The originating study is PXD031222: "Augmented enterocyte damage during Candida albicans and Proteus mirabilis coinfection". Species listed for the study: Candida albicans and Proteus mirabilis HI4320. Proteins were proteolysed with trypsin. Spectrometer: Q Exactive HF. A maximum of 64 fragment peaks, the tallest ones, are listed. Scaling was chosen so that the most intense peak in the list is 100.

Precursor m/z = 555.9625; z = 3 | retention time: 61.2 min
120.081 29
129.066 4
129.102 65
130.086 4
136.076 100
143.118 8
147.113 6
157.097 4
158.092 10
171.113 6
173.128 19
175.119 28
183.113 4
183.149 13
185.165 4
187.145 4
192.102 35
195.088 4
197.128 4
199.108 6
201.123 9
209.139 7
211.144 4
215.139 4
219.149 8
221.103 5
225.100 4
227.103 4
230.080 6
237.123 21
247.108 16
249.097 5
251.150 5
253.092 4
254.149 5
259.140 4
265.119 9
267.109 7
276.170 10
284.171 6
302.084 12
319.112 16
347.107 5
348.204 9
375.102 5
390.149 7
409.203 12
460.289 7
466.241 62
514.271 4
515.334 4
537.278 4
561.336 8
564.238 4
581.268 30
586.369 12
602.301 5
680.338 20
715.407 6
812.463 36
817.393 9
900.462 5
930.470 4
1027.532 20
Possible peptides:
1) YTVFKPLHVN[Deamidated]AGYR (confidence 99%)
Calculated monoisotopic mass: 1664.8675 Da
Error: -1.1 ppm
Share of listed intensity explained: 57%
Bonds covered: 8 of 13
Protein match: Exported protein (PMI1739, B4EZ36)
Position in protein: 140-153
Protein's organism: Proteus mirabilis
Measured neutral mass: 1664.866 Da
Order not fixed by the main ion series: Y1-T2, V3-K5, A11-Y13
Fragment matches:
m/z 120.081: immonium F
m/z 129.066: int(AG)
m/z 136.076: immonium Y
m/z 158.092: y_1-NH3
m/z 173.128: int(TV-CO)
m/z 175.119: y_1
m/z 183.113: int(TV-H2O)
m/z 183.149: int(PL-CO)
m/z 201.123: int(TV)
m/z 211.144: int(PL)
m/z 237.123: a_2
m/z 247.108: b_2-H2O
m/z 251.150: int(LH)
m/z 265.119: b_2
m/z 276.170: int(FK)
m/z 348.204: int(PLH)
m/z 409.203: y_7²⁺
m/z 466.241: y_4
m/z 514.271: y_9²⁺
m/z 564.238: y_5-NH3
m/z 581.268: y_5
m/z 680.338: y_6
m/z 817.393: y_7
m/z 930.470: y_8
m/z 1027.532: y_9